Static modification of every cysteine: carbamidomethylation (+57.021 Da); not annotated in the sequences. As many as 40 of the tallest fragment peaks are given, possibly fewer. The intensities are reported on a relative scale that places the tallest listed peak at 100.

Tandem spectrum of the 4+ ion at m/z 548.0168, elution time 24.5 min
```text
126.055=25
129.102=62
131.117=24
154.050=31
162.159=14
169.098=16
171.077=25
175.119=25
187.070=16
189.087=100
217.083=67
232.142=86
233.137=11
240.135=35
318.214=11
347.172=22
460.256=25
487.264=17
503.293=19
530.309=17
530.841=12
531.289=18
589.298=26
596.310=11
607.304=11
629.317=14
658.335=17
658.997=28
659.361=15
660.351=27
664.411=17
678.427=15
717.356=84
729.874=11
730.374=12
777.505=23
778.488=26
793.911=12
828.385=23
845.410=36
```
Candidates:
1. SEADAEKNLEEKQGAEIDGR | 99%
PTMs: none; Chemical formula: C88H145N27O38; Cleavages seen: 12 of 19; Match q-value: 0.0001; Neutral mass: 2188.038 Da; Order not shown by the fragments: S1-E2, A3-D4, A5-E6, N8-E11, G14-A15
Peak labels: y1 175.119, a2 189.087, b2 217.083, y2 232.142, y3 347.172, y4 460.256, y9++ 487.264, y5 589.298, y16+++ 596.310, y11-H2O++ 607.304, y18+++ 658.335, y7 717.356, y13++ 729.874, y13++ isotope 730.374, y14++ 793.911, y8-NH3 828.385, y8 845.410

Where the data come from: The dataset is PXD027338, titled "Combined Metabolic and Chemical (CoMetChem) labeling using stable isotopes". The material is from Mus musculus. The sample: strain: RAW 264.7; material: histones from macrophage cell nuclei; extract: acid extraction, chemical acetylation with 13C4,D6-acetic anhydride, tryptic digest; method: nano-LC-MS/MS, Orbitrap, DDA with inclusion list. The proteins were cleaved with trypsin. Fragmentation by HCD.